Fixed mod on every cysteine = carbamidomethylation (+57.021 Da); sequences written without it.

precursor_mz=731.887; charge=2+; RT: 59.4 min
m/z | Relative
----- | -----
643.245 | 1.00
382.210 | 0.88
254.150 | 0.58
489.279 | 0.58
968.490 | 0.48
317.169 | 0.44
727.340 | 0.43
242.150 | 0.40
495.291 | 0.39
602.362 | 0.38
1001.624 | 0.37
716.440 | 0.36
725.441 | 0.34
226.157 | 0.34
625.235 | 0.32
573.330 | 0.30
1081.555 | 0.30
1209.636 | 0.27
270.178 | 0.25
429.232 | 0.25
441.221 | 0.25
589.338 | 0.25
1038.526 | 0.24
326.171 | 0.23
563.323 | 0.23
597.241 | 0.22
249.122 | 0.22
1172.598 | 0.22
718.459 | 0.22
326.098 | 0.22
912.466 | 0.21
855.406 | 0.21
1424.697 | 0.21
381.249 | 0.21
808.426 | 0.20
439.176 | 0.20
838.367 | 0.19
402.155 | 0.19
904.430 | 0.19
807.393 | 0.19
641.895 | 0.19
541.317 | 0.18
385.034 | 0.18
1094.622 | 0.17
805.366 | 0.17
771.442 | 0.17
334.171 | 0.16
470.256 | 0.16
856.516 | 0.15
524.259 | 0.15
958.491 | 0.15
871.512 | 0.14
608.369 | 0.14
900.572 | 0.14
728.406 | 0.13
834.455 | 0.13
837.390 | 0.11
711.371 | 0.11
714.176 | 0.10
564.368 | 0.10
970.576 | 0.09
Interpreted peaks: [(727.340, "y6+"), (855.406, "y7+"), (968.490, "y8+"), (1081.555, "y9+"), (1209.636, "y10+"), (254.150, "b2+"), (382.210, "b3+"), (495.291, "b4+"), (608.369, "b5+"), (837.390, "y7-H2O+"), (838.367, "y7-NH3+"), (226.157, "a2+")]
Interpretation: [+26.0157]-VQQLLQDFFNGK (about even)

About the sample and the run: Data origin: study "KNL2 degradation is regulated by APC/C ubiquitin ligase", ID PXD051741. The origin of the sample is Arabidopsis thaliana. The sample: extract: IgG bead affinity purification, in-gel tryptic digest. Peptides were generated by digestion with trypsin. For these measurements the instrument was maXis.